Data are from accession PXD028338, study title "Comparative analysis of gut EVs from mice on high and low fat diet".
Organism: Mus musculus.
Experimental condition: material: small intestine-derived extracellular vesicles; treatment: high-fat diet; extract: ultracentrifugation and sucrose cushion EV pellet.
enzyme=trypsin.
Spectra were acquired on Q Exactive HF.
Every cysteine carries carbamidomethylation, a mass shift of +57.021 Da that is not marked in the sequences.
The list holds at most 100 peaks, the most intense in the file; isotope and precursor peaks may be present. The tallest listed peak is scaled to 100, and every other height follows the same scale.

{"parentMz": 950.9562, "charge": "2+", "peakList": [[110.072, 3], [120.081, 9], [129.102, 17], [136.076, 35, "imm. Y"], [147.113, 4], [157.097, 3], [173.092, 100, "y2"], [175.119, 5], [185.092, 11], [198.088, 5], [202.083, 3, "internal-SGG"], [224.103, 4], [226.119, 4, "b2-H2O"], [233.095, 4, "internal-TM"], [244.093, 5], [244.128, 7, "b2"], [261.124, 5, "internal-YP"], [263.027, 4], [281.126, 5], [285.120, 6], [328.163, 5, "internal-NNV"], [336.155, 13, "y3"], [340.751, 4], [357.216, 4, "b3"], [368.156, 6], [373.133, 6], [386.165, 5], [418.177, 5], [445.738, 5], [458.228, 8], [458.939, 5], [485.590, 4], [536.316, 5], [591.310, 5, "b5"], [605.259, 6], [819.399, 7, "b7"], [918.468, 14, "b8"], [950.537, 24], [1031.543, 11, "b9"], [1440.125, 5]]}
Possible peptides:
#1 KDLYANNVLSGGTTMYPG	90%
Modified residues: none
Chemical formula: C83H129N21O28S
Mass error: -3.1 ppm
Explained intensity: 56%
Cleavages seen: 8 of 17
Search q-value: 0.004
Cleavage: one end was not made by the enzyme